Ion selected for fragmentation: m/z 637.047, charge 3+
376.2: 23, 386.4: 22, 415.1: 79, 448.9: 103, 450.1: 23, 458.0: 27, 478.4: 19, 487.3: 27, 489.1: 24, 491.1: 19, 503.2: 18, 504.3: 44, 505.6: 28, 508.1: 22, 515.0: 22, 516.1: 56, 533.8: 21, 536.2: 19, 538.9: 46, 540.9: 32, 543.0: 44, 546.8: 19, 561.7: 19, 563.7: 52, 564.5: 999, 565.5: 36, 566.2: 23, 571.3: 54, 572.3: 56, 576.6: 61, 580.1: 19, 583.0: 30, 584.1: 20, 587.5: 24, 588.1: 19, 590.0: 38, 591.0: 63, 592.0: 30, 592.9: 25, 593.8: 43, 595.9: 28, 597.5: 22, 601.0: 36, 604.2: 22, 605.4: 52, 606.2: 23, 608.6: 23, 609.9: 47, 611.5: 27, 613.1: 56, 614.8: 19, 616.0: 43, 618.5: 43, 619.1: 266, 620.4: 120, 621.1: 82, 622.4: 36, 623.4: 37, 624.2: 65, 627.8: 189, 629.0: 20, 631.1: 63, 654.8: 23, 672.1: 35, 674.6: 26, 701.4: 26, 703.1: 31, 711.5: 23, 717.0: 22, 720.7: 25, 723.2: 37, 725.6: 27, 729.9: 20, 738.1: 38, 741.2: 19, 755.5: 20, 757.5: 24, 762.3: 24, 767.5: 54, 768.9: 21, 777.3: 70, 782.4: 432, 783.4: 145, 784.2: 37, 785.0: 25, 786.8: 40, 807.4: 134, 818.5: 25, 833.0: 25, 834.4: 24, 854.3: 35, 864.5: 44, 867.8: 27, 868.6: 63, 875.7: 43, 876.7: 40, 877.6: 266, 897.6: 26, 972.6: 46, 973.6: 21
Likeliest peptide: [+229.1629]-LAK[+229.1629]LQDPFSLYR
Est. probability: 85%
Other contenders: none
Share of listed intensity explained: 29%
Cleavages seen: 2 of 11
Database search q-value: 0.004
Precursor neutral mass: 1908.119 Da
Residues the ladder does not order: L1-Q5, P7-R12
What each peak is: 782.4 = y6, 448.9 = y7++, 564.5 = b6++, 783.4 = y6 isotope

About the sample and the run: Sample organism: Rattus norvegicus. Experimental condition: strain: Han Wistar (RjHan:WI); time: 12 weeks on diet; diet: CDAA and CSAA animals mixed in one TMT plex. Protease for the digest: trypsin. These are CID spectra acquired on Orbitrap Fusion Lumos. The fragment scans are low resolution (about ±0.5 m/z).